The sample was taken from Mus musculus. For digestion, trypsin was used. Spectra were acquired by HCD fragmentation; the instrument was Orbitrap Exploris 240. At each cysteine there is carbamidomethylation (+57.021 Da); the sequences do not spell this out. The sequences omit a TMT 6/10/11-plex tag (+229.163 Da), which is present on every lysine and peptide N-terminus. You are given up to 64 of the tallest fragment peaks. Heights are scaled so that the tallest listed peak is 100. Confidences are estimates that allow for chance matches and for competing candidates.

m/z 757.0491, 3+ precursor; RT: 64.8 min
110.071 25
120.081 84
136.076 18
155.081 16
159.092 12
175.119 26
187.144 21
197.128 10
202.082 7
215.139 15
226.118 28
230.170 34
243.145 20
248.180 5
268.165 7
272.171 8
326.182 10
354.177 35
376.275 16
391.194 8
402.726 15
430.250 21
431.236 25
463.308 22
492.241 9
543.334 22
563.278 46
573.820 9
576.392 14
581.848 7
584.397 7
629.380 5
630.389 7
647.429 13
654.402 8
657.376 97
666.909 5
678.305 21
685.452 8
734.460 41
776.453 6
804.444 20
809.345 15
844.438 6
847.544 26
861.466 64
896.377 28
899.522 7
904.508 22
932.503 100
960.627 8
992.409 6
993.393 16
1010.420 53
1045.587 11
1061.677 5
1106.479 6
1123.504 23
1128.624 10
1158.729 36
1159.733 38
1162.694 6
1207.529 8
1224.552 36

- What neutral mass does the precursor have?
  2268.125 Da; that is (m/z − 1.00728) times 3.

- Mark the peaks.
  y1+ +R: 175.119
y3+ +SE: 391.194
y4+ +T: 492.241
y5+ +A: 563.278
y6+ +D: 678.305
y7+ +M: 809.345
y8+ +S: 896.377
y9+ +N: 1010.420
y10+ +L: 1123.504
y11+ +T: 1224.552
b2+ +AE: 430.250
b3+ +L: 543.334
b4+ +N: 657.376
b5+ +F: 804.444
b6+ +G: 861.466
b7+ +A: 932.503
b8+ +I: 1045.587
y9-H2O+: 992.409
y9-NH3+: 993.393
y10-NH3+: 1106.479
y11-NH3+: 1207.529
b6-NH3+: 844.438
b9-H2O+: 1128.624
a4+: 629.380
a5+: 776.453
a7+: 904.508
IT-CO internal: 187.144
IT-H2O internal: 197.128
NS internal: 202.082
IT internal: 215.139
imm F: 120.081
intact tag: 230.170

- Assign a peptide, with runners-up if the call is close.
    AELNFGAITLNSMDATSER: 0.99

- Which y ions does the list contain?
  y1, y3, y4, y5, y6, y7, y8, y9, y10 and y11.

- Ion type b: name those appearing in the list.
  b2, b3, b4, b5, b6, b7 and b8.

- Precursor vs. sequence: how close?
  Computed m/z 757.0492, giving -0.2 ppm error.